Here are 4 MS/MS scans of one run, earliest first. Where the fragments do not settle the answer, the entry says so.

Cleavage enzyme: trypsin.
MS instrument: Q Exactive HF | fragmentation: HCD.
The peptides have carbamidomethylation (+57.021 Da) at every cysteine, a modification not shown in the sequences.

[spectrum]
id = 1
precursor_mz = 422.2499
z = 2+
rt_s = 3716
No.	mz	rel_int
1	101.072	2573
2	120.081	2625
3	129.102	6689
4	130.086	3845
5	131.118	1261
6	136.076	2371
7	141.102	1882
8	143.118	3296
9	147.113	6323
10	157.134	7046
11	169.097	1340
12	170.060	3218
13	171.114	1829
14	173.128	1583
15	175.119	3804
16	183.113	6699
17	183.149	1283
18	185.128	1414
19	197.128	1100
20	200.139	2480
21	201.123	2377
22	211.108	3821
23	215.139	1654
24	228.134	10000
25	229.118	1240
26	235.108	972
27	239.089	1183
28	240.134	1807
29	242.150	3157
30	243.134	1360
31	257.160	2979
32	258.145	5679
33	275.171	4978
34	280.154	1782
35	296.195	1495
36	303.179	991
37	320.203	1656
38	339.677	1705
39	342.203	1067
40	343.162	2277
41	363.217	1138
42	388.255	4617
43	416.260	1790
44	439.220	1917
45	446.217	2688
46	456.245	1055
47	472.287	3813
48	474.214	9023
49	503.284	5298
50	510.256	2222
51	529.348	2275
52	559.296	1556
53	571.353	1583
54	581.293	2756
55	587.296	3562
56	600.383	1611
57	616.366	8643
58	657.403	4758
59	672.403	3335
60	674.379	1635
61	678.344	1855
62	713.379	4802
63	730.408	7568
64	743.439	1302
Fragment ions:
ion	m/z
y1 +K	147.113
y2 +Q	275.171
y3 +I	388.255
y4 +D	503.284
y5 +L	616.366
y6 +N	730.408
b2 +LN	228.134
b4 +LD	456.245
y1-H2O	129.102
y1-NH3	130.086
y2-H2O	257.160
y2-NH3	258.145
y6-NH3	713.379
b2-NH3	211.108
b4-NH3	439.220
a2	200.139
LDI internal	342.203
NLD internal	343.162
imm. Q	101.072
Possible peptides:
1. LNLDIQK 0.98

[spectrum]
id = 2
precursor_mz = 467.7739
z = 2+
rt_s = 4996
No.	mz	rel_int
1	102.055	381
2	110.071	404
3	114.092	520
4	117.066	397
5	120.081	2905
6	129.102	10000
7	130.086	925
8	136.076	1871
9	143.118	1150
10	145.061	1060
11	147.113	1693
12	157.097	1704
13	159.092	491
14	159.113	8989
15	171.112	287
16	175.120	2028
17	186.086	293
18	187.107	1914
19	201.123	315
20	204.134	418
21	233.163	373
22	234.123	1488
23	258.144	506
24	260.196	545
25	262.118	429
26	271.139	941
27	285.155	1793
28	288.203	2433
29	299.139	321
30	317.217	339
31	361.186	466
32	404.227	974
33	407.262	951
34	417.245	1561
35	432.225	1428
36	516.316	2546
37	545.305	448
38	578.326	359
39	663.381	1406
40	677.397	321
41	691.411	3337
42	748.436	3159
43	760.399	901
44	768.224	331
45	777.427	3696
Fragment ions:
ion	m/z
y1 +K	147.113
y2 +G	204.134
y3 +L	317.217
y5 +NF	578.326
y6 +V	677.397
y7 +A	748.436
b2 +SV	187.107
b3 +A	258.144
y1-H2O	129.102
y1-NH3	130.086
a2	159.113
AVN internal	285.155
VNF internal	361.186
AVNF internal	432.225
imm. F	120.081
Possible peptides:
1. SVAVNFLGK 0.80
Likely also present: GVNFVELR [z=2] - b2 157.097, y1 175.120, b3 271.139, y2 288.203, y3 417.245, y4 516.316, y5 663.381, y6 777.427

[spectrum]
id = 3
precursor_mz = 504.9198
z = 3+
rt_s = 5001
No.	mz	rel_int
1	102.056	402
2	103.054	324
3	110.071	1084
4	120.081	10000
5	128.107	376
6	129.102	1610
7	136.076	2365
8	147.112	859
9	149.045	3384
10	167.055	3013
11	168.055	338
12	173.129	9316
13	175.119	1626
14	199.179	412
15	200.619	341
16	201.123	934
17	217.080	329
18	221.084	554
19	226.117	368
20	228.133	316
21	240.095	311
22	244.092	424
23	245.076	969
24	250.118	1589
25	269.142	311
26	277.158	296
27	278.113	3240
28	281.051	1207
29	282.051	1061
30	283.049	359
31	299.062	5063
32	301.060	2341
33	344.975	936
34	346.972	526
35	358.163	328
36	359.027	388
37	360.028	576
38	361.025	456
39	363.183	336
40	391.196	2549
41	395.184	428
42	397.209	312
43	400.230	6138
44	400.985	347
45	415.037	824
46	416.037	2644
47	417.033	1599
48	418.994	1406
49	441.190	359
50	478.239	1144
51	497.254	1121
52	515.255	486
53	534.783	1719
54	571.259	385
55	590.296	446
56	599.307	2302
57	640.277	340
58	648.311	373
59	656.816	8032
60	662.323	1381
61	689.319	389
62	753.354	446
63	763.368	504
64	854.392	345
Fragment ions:
ion	m/z
y1 +R	175.119
y7^2+	478.239
y8^2+ +I	534.783
y9^2+ +E	599.307
y10^2+ +D	656.816
b2 +SI	201.123
y9-H2O^2+	590.296
y10-NH3^2+	648.311
a2	173.129
DE-CO internal	217.080
DE internal	245.076
IDE internal	358.163
imm. E	102.056
imm. F	120.081
imm. Y	136.076
Possible peptides:
1. SIDEIYFEANRR 0.70

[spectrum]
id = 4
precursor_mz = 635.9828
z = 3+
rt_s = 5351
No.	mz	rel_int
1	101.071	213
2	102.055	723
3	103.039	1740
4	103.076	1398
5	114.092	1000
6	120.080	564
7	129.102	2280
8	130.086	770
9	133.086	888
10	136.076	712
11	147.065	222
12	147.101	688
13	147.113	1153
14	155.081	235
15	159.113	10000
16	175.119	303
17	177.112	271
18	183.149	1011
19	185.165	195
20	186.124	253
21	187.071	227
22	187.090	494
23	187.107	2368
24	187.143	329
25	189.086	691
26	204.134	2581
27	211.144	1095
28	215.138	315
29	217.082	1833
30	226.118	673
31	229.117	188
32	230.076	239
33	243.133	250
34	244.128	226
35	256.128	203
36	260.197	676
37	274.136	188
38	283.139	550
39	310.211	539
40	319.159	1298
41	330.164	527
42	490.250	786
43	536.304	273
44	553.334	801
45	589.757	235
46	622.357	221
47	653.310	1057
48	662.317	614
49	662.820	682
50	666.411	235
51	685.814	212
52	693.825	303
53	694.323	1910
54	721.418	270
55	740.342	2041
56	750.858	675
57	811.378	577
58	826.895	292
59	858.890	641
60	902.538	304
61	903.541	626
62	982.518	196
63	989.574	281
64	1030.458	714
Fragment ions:
ion	m/z
y1 +K	147.113
y2 +L	260.197
y4 +DD	490.250
y5 +Y	653.310
y6 +S	740.342
y7 +A	811.378
b2 +DK	244.128
b5 +PLV	553.334
b6 +L	666.411
y1-H2O	129.102
y1-NH3	130.086
b2-H2O	226.118
b5-NH3	536.304
imm. E	102.055
imm. Y	136.076
Possible peptides:
1. DKPLVLEADNASYDDLK 0.90